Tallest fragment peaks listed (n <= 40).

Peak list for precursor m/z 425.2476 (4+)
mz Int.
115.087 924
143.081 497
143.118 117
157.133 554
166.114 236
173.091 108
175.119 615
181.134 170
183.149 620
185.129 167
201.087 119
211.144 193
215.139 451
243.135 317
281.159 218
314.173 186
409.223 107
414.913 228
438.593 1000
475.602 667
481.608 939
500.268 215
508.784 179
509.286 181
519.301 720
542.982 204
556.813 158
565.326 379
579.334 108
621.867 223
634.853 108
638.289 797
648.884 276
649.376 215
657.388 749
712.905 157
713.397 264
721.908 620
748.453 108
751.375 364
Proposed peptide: AALEALLGRLETERR
Est. probability: 0.99
Other candidates: none
Molecular formula: C72H128N24O23
Precursor error: +1.7 ppm
Explained intensity: 73%
Fragment annotation: 115.087 = a2, 143.081 = b2, 157.133 = internal-AL-CO, 166.114 = y2++, 173.091 = internal-EA-CO, 175.119 = y1, 185.129 = internal-AL, 201.087 = internal-EA, 215.139 = internal-LE-CO, 243.135 = internal-LE, 281.159 = y4++, 314.173 = internal-ALE, 414.913 = y10+++, 438.593 = y11+++, 481.608 = y12+++, 500.268 = y8-NH3++, 508.784 = y8++, 509.286 = y8++ iso1, 519.301 = y13+++, 542.982 = y14+++, 556.813 = y9-NH3++, 565.326 = y9++, 621.867 = y10++, 657.388 = y11++, 712.905 = y12-H2O++, 713.397 = y12-NH3++, 721.908 = y12++

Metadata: Species in the dataset: Homo sapiens and Mus musculus. Experimental condition: strain: C57BL/6; material: cerebellum; genotype: Sacs knockout; extract: whole tissue lysate (8 M urea); method: Orbitrap Exploris 480. Proteins were proteolysed with trypsin. Fragmentation was carried out by HCD.